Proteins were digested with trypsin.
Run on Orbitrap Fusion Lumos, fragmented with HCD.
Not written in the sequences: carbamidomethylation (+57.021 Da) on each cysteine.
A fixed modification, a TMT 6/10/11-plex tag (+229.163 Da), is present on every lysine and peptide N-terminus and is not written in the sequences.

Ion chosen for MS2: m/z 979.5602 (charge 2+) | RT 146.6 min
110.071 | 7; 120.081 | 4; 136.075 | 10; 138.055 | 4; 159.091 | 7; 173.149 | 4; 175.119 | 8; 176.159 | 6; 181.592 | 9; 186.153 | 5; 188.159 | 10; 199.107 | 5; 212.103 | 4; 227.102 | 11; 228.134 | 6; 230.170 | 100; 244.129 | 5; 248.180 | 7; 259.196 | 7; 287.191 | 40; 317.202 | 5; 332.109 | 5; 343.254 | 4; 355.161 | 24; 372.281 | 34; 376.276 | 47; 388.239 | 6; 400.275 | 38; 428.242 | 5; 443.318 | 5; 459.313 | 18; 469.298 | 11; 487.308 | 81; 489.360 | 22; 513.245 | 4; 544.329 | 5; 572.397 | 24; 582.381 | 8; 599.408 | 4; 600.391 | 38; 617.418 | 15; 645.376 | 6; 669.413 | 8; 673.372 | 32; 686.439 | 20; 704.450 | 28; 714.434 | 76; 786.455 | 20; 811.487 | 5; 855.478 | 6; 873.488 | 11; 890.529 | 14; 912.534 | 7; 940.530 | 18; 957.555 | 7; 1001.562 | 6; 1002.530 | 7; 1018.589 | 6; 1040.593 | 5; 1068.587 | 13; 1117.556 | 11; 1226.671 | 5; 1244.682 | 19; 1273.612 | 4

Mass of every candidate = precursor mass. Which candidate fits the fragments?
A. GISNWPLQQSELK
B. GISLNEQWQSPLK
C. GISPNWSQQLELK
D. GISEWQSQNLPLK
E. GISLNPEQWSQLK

E, sequence GISLNPEQWSQLK.

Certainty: 99%
Peak assignments: y1+ 376.276, y2+ 489.360, y3+ 617.418, y4+ 704.450, y5+ 890.529, y6+ 1018.589, y8+ 1244.682, b1+ 287.191, b2+ 400.275, b3+ 487.308, b4+ 600.391, b5+ 714.434, b6+ 811.487, b7+ 940.530, b8+ 1068.587, y3-H2O+ 599.408, y4-H2O+ 686.439, y6-NH3+ 1001.562, y8-H2O+ 1226.671, b3-H2O+ 469.298, b4-H2O+ 582.381, a1+ 259.196, a2+ 372.281, a3+ 459.313, a4+ 572.397, a7+ 912.534, a8+ 1040.593, int PE-CO 199.107, int NP 212.103, int PE 227.102, int LN 228.134, int PEQ 355.161, imm W 159.091, tag ion 230.170